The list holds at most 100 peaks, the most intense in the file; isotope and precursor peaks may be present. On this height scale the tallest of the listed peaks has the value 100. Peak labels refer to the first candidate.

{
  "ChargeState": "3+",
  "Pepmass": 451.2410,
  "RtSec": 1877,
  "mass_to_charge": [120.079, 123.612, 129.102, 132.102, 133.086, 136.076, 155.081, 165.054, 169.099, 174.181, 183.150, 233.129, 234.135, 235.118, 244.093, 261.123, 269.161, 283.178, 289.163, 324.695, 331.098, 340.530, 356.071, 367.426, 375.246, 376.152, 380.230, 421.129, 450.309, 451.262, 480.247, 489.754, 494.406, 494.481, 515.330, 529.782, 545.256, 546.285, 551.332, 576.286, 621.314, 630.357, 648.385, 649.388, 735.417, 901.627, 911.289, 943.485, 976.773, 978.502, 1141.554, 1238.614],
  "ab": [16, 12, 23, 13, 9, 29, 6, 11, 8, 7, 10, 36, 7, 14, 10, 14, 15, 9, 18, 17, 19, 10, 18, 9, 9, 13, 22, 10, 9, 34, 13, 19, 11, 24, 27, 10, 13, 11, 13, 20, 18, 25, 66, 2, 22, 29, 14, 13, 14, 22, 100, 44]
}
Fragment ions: 132.102 y1 | 269.161 y2 | 551.332 y5 | 648.385 y6 | 324.695 y6 2+ | 735.417 y7 | 978.502 y9 | 489.754 y9 2+ | 1141.554 y10 | 1238.614 y11 | 380.230 y3-NH3 | 183.150 a2 | 155.081 internal PG | 233.129 internal PY-CO | 244.093 internal DQ | 261.123 internal PY | 283.178 internal GPK | 376.152 internal PYD | 136.076 Y immonium | 234.135 internal PY-CO isotope | 649.388 y6 isotope
Peptide matches:
1. IPYDQSPGPKHL 0.99
PTMs: none; Elemental formula: C62H94N16O18; Error: +5.9 ppm; Explained intensity: 51%; From protein: Growth hormone-inducible transmembrane protein (GHITM, Q9H3K2); Residues: 180-191; Organism: Homo sapiens; Precursor neutral mass: 1350.701 Da

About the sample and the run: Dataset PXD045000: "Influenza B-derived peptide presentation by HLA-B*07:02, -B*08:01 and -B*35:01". Sample source (organism): Homo sapiens. Experimental condition: strain: C1R.B*35:01; material: B-lymphoblastoid cells; genotype: transfected with HLA-B*35:01; treatment: uninfected; extract: HLA class I peptides immunopurified with W6/32 antibody; fraction: pool 3. Was there a digestion step? No, the peptides were measured without protease treatment. MS instrument: Q Exactive.